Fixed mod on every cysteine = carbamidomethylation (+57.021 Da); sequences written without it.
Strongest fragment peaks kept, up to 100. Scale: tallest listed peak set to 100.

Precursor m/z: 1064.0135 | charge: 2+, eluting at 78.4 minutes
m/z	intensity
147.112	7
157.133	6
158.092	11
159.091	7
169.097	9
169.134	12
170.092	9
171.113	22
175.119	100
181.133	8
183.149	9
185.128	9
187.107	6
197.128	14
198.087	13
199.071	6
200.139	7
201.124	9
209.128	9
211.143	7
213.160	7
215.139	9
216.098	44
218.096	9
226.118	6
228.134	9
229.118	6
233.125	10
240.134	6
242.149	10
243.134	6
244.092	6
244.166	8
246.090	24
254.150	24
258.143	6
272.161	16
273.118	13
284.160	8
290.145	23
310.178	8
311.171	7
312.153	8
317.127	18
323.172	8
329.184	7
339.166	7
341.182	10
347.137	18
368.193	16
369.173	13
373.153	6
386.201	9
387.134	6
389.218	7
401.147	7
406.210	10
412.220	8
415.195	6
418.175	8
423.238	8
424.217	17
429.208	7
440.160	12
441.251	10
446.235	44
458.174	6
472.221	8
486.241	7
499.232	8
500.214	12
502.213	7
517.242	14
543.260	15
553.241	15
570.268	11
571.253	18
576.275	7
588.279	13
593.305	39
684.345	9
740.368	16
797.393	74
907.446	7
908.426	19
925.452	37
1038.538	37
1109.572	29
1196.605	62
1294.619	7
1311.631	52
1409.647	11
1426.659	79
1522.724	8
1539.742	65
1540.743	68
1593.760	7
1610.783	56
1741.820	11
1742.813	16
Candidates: {"GLTNMALDDSALQGFFGVDR": "99%"}
Molecular formula: C92H143N25O31S
Error: +1.0 ppm
Matched intensity: 78%
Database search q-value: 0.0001
Organism: Escherichia coli
Order taken from the database: G1-L2
Peak labels:
157.133,int. AL-CO
158.092,y1-NH3+
171.113,b2+
175.119,y1+
185.128,int. AL
197.128,int. LT-H2O
198.087,int. TN-H2O
201.124,int. LD-CO
215.139,int. LT
216.098,int. TN
218.096,int. NM-CO
229.118,int. LD
242.149,int. LQ
244.166,a3+
246.090,int. NM
254.150,b3-H2O+
272.161,b3+
273.118,y2-NH3+
290.145,y2+
311.171,int. LTN-H2O
317.127,int. NMA
329.184,int. LTN
347.137,int. TNM
368.193,b4-H2O+
369.173,b4-NH3+
386.201,b4+
389.218,y3+
418.175,int. TNMA
429.208,y4-NH3+
446.235,y4+
499.232,b5-H2O+
500.214,b5-NH3+
517.242,b5+
570.268,b6-H2O+
571.253,b6-NH3+
576.275,y5-NH3+
588.279,b6+
593.305,y5+
684.345,b7-NH3+
740.368,y6+
797.393,y7+
907.446,y8-H2O+
908.426,y8-NH3+
925.452,y8+
1038.538,y9+
1109.572,y10+
1196.605,y11+
1311.631,y12+
1426.659,y13+
1522.724,y14-NH3+
1539.742,y14+
1540.743,y14+ M+1
1593.760,y15-NH3+
1610.783,y15+
1741.820,y16+
1742.813,y16+ M+1

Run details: Biological source: Escherichia coli. The peptides come from proteins digested with trypsin. Spectra were recorded on Q Exactive using HCD fragmentation.